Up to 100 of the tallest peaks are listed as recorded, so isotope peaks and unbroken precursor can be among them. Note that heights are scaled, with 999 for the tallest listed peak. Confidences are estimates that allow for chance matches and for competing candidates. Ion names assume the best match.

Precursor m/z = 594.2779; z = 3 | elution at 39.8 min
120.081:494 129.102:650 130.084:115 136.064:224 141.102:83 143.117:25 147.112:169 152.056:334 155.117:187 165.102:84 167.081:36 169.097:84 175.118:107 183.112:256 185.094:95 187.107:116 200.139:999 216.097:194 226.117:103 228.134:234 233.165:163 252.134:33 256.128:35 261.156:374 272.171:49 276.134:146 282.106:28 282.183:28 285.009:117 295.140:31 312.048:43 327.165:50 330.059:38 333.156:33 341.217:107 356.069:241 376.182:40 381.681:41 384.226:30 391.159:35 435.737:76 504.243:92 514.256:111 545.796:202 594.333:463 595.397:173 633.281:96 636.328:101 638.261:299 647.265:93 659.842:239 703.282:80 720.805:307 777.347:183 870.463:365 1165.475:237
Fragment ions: 147.112 y1; 261.156 y2; 376.182 y3; 504.243 y4; 633.281 y5; 1165.475 y9; 647.265 y10++; 720.805 y11++; 777.347 y12++; 228.134 b2; 341.217 b3; 129.102 y1-H2O; 130.084 y1-NH3; 638.261 y10-H2O++; 200.139 a2; 276.134 int(FQ); 391.159 int(FQD); 120.081 imm(F)
Putative peptide: NLLFQDC(cam)EKEQDNK - 0.99
Modified residues: carbamidomethylation on C7; Elemental formula: C74H117N21O28S; Precursor mass error: +1.2 ppm; Explained intensity: 50%; Bond coverage: 9 of 13; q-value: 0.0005; Protein: Cytoskeleton-associated protein 2 (CKAP2, Q8WWK9); Measured neutral mass: 1779.812 Da

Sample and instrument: The material is from Homo sapiens. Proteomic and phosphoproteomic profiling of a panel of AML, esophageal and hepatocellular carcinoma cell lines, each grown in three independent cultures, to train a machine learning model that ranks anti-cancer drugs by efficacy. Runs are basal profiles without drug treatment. Conditions of this sample: material: cancer cell line. The peptides come from proteins digested with trypsin. Spectra from Q Exactive Plus.